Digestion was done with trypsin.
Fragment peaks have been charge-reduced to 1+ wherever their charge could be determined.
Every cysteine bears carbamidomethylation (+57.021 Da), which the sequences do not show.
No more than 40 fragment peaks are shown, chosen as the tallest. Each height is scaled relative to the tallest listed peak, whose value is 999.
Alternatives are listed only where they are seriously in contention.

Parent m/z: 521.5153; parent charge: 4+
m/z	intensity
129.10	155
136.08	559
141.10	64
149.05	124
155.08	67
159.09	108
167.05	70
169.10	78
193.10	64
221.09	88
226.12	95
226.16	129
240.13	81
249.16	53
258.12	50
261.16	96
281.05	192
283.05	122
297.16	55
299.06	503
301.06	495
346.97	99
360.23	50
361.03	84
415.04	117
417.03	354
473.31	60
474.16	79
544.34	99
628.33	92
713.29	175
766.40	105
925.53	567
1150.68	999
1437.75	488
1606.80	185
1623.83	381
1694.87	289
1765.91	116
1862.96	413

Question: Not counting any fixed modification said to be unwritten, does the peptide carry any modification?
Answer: No, none.

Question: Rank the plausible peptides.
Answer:
#1 YGPAAWGDDPKPFHALVNK (0.99)

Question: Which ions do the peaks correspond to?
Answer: 129.10 is y1-H2O | 136.08 is imm(Y) | 141.10 is internal PA-CO | 155.08 is internal GP | 159.09 is imm(W) | 169.10 is internal PA | 193.10 is a2 | 221.09 is b2 | 226.12 is internal GPA | 226.16 is internal PK | 240.13 is internal PAA | 258.12 is internal AW | 261.16 is y2 | 297.16 is internal GPAA | 360.23 is y3 | 473.31 is y4 | 474.16 is internal WGDD | 544.34 is y5 | 925.53 is y8 | 1150.68 is y10 | 1437.75 is y13 | 1606.80 is y14-NH3 | 1623.83 is y14 | 1694.87 is y15 | 1765.91 is y16 | 1862.96 is y17

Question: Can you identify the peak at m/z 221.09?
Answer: You are looking at b2 at m/z 221.09, which corresponds to the first 2 residues (YG), charge 1+.

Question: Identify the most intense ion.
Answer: The signal at m/z 1150.68 is annotated y10: the last 10 residues (PKPFHALVNK), charge 1+.

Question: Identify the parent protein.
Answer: Neurochondrin homolog (LOC118275878, A0A2H1V7M8, Spodoptera frugiperda), residues 178 to 196; it is shared, with other genes numbering 1.

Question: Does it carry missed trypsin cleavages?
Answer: There are none.